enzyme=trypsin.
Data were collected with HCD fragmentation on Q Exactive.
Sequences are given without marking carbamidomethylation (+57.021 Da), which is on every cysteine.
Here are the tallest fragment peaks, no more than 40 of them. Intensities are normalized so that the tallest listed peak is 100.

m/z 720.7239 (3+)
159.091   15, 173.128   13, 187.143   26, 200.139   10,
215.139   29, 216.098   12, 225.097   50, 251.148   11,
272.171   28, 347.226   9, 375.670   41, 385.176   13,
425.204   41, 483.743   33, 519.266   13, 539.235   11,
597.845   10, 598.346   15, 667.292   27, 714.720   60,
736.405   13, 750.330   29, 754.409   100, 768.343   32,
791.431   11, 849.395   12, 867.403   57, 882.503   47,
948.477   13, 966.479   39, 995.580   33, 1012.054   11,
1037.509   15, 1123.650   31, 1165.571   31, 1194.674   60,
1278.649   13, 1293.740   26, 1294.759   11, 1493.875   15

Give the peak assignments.
754.409	y(6)
1194.674	y(10)
714.720	p-18(3+)
867.403	b(7)
225.097	b(2)
882.503	y(7)
375.670	b(6)-18(2+)
425.204	b(7)-18(2+)
966.479	b(8)
483.743	b(8)(2+)
995.580	y(8)
768.343	b(6)
1165.571	b(10)
1123.650	y(9)
750.330	b(6)-18
667.292	b(5)
1293.740	y(11)
159.091	immonium W
1037.509	b(9)
1493.875	y(13)
948.477	b(8)-18
519.266	b(9)(2+)
1278.649	b(11)
736.405	y(6)-18
216.098	internal-SQ
849.395	b(7)-18
539.235	b(4)
1012.054	y(17)(2+)
597.845	y(10)(2+)
347.226	y(3)

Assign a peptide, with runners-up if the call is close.
HSQWQTVVAQIKPFYTVK
Reliability: confident, 99%

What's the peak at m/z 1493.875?
mz=1493.875; ion=y(13); description=the last 13 residues (TVVAQIKPFYTVK), charge 1+